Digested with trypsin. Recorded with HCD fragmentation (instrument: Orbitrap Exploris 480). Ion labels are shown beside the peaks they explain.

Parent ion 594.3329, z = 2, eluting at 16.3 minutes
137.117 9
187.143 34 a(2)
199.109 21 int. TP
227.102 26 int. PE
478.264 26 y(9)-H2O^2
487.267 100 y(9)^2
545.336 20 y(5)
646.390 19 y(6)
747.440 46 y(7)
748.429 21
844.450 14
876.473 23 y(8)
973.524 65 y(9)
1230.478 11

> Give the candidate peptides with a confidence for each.
ITPETTGIISR (prob. 0.99)

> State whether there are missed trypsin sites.
No missed cleavages.

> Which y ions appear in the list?
y5, y6, y7, y8 and y9.

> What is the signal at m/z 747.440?
m/z 747.440 is assigned as y(7), that is, the last 7 residues (TTGIISR), charge 1+.